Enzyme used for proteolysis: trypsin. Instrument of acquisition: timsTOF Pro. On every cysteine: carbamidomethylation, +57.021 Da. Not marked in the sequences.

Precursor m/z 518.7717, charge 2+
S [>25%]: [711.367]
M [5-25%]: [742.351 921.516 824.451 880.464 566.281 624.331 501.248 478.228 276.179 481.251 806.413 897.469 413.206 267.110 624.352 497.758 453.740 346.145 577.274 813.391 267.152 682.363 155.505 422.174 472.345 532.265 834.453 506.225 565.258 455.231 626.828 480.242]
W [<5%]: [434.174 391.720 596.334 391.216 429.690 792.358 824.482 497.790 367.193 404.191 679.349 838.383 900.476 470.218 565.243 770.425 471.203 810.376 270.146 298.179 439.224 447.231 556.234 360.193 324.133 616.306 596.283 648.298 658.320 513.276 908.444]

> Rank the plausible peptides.
DPISSFKDK
Posterior probability: 95%

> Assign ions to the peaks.
624.331 -> y5; 711.367 -> y6 +S; 824.451 -> y7 +I; 921.516 -> y8 +P; 413.206 -> b4; 298.179 -> a3; 478.228 -> int(SFKD)

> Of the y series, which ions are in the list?
y5, y6, y7 and y8.

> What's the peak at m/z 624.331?
m/z: 624.331 | Ion: y5 | Description: the last 5 residues (SFKDK), charge 1+